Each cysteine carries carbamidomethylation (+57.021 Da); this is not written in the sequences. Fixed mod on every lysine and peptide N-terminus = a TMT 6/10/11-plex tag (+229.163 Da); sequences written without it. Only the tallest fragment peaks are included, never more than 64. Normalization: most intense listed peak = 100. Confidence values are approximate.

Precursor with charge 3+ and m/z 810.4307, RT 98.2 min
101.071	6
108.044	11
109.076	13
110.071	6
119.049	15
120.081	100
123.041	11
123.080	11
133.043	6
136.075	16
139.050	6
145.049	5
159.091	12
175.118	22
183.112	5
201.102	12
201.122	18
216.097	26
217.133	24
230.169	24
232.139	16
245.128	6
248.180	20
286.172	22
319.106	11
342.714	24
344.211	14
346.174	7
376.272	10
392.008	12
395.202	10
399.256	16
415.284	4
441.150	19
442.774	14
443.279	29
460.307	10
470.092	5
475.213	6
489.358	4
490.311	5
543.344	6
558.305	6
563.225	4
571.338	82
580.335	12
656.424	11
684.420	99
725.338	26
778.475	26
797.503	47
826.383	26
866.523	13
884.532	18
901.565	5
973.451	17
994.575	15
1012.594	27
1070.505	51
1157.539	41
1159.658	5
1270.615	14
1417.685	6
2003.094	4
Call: NVQLLSQFISPFTGCIYGR (0.99)
Elemental formula: C108[13C]4H174N27[15N]O30S | Calculated monoisotopic mass: 2428.2776 Da | Explained intensity: 73% | Protein match: Small ribosomal subunit protein bS18m (Mrps18c, Q8R2L5) | Protein positions: 77-95 | Taxon: Mus musculus | Precursor neutral mass: 2428.270 Da
Marked peaks:
101.071: Q immonium
120.081: F immonium
133.043: C(cam) immonium
136.075: Y immonium
175.118: y1
183.112: int LS-18
201.122: int LS
216.097: int SQ
217.133: int PF-28
230.169: intact tag
232.139: y2
245.128: int PF
319.106: int TGC
344.211: b1
346.174: int PFT
395.202: y3
415.284: a2
443.279: b2
543.344: a3
563.225: int PFTGC
571.338: b3
656.424: a4
684.420: b4
725.338: y6
797.503: b5
826.383: y7
866.523: b6-18
884.532: b6
973.451: y8
994.575: b7-18
1012.594: b7
1070.505: y9
1157.539: y10
1159.658: b8
1270.615: y11
1417.685: y12

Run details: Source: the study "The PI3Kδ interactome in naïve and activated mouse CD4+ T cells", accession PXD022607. Organism(s): Mus musculus. Sample details: material: CD4+ T cell blasts; extract: streptavidin affinity purification; mixed: p110δ-AviTag vs control pull-down, unstimulated vs TCR-stimulated. Enzyme: trypsin. Instrument = Q Exactive Plus; fragmentation = HCD.